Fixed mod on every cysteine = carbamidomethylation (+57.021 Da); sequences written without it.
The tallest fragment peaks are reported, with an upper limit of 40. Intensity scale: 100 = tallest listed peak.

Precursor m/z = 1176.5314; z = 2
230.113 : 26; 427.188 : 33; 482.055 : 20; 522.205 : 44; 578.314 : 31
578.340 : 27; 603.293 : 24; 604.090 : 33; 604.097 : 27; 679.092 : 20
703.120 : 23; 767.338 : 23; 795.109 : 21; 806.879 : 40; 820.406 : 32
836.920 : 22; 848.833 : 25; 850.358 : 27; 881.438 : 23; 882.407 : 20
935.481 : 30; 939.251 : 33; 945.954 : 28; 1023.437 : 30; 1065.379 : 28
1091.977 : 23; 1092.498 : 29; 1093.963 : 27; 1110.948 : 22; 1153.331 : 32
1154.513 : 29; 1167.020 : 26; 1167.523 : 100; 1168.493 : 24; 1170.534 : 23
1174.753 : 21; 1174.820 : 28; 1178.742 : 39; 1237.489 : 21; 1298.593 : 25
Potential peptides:
1. APNTPASGAN(+0.98)GDGSMSQTQSGSTVK selected as M+1, low
2. APNTPASGANGDGSMSQTQ(+0.98)SGSTVK selected as M+1, very low
Observed mass: 2351.048 Da (M+1 peak)
Explained peaks for the first candidate: 578.314 is y6, 882.407 is b10, 935.481 is y9, 1091.977 is y23^2, 1167.020 is parent-H2O^2, 1167.523 is parent-NH3^2

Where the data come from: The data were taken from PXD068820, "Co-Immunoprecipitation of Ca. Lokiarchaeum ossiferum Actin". Sample species: Candidatus Lokiarchaeum ossiferum. Sample conditions: material: formaldehyde-crosslinked cell lysate; treatment: anti-Lokiactin antibody pull-down; extract: immunoprecipitation, on-bead digest. Peptides were produced with trypsin as the protease. Instrument: timsTOF HT.